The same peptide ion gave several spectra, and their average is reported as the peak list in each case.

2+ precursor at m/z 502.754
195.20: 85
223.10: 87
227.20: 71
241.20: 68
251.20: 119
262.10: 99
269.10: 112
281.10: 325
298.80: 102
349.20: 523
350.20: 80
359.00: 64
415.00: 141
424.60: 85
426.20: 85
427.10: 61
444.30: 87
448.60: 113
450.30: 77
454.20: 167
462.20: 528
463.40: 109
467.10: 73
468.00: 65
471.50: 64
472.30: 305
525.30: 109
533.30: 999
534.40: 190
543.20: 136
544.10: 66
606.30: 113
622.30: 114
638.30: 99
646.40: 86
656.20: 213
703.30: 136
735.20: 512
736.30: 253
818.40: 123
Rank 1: ADDGLALSSR [99%]
Calculated mass: 1003.4934 Da; Backbone bonds with an ion: 8 of 9; Protein: Pantoate--beta-alanine ligase (pan6, Q09673); Location: 180-189; Organism: Schizosaccharomyces pombe
Interpreted peaks:
y2+: 262.10
y3+: 349.20
y3+ isotope: 350.20
b4+: 359.00
b5-H2O+: 454.20
y4+: 462.20
y4+ isotope: 463.40
y9++: 467.10
b5+: 472.30
y5+: 533.30
y5+ isotope: 534.40
b6+: 543.20
b6+ isotope: 544.10
b7-H2O+: 638.30
y6+: 646.40
b7+: 656.20
y7+: 703.30
y8+: 818.40

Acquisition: The sample comes from Schizosaccharomyces pombe. The fragments were produced by CID. Expect fragment mass errors of up to 0.5 m/z.